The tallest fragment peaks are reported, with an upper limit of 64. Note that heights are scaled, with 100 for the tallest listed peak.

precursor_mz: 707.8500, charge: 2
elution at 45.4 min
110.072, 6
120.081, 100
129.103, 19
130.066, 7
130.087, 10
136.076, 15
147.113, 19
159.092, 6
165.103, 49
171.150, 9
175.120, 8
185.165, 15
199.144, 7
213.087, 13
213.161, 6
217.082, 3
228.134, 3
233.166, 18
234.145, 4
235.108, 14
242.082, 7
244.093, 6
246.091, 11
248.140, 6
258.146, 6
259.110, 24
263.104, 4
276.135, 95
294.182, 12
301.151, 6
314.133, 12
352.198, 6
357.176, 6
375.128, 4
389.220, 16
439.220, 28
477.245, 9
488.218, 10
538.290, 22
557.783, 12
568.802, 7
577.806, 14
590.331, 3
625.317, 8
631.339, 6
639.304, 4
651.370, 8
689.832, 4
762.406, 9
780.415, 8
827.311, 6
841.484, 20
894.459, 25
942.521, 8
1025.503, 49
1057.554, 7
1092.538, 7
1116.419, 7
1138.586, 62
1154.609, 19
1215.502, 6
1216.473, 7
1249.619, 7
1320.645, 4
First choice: FQIMNEIVYEK selected as M+1
Certainty: highly likely, 90%
Close rivals: none in contention
Theoretical neutral mass: 1412.7010 Da
Matched intensity: 63%
Cleavages seen: 8 of 10
Species: Homo sapiens
Annotated peaks:
147.113 → y1
439.220 → y3
538.290 → y4
651.370 → y5
780.415 → y6
894.459 → y7
1025.503 → y8
1138.586 → y9
276.135 → b2
389.220 → b3
129.103 → y1-H2O
130.087 → y1-NH3
258.146 → y2-H2O
762.406 → y6-H2O
1249.619 → y10-NH3
625.317 → y10-NH3²⁺
259.110 → b2-NH3
248.140 → a2
185.165 → int IV-CO
213.161 → int IV
244.093 → int NE
246.091 → int MN
357.176 → int NEI
488.218 → int IMNE
120.081 → imm(F)
136.076 → imm(Y)

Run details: The sample was prepared from Homo sapiens. Protease used: trypsin. Dissociation method: HCD.